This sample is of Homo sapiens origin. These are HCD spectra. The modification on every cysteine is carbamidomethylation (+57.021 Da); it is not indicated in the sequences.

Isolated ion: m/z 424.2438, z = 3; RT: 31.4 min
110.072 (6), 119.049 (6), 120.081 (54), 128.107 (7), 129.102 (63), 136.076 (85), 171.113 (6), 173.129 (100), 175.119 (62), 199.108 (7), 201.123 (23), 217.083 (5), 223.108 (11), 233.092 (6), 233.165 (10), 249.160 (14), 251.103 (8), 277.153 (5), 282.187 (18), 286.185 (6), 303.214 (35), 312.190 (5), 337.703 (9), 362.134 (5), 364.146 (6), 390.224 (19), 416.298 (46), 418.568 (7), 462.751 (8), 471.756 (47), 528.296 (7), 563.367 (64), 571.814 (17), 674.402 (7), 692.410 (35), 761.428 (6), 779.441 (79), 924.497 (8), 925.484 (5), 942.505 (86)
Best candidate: KSIYSEFLKR (99%)
Mods: none | Chemical formula: C59H95N15O16 | Error: +1.1 ppm | Intensity explained: 89% | Protein's organism: Homo sapiens | Measured neutral mass: 1269.710 Da
Assigned peaks:
110.072 6 unassigned
119.049 6 unassigned
120.081 54 F immonium
128.107 7 unassigned
129.102 63 unassigned
136.076 85 Y immonium
171.113 6 unassigned
173.129 100 int SI-28
175.119 62 y1
199.108 7 b2-17
201.123 23 int SI
217.083 5 int SE
223.108 11 int YS-28
233.092 6 int YS-18
233.165 10 unassigned
249.160 14 int IY-28
251.103 8 int YS
277.153 5 int IY
282.187 18 y4^2+
286.185 6 y2-17
303.214 35 y2
312.190 5 b3-17
337.703 9 y5-18^2+
362.134 5 unassigned
364.146 6 unassigned
390.224 19 y6^2+
416.298 46 y3
418.568 7 precursor-17^3+
462.751 8 y7-18^2+
471.756 47 y7^2+
528.296 7 y8^2+
563.367 64 y4
571.814 17 y9^2+
674.402 7 y5-18
692.410 35 y5
761.428 6 y6-18
779.441 79 y6
924.497 8 y7-18
925.484 5 y7-17
942.505 86 y7